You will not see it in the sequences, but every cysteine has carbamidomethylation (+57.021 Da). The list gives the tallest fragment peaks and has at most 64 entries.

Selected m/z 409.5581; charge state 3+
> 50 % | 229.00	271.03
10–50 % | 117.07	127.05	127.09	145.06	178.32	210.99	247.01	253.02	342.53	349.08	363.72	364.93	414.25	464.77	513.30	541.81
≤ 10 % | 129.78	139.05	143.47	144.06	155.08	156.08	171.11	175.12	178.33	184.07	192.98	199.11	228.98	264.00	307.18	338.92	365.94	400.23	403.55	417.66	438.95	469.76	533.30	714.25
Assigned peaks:
mz,ion
117.07,a2+
127.05,b2-H2O+
145.06,b2+
175.12,y1+
184.07,b3-H2O+
307.18,y5++
342.53,y9+++
363.72,y6++
400.23,y3+
403.55,parent-H2O+++
414.25,y7++
464.77,y8++
513.30,y9++
541.81,y10++
Best match: GSGPTTLGRPQR (confidence 99%)
Chemical formula: C50H87N19O17
Organism: Xenopus laevis
Observed mass: 1225.652 Da
Order taken from the database: G1-S2, G8-R9, P10-Q11

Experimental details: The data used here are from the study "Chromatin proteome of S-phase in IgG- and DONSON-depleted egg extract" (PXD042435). The sample was prepared from Xenopus laevis. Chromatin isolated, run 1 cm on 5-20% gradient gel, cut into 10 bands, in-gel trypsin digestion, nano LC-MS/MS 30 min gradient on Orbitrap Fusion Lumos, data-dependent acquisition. Experimental condition: material: egg extract replicating chromatin; fraction: band 07. The proteins underwent trypsin digestion. The experiment used Orbitrap Fusion Lumos as its mass spectrometer.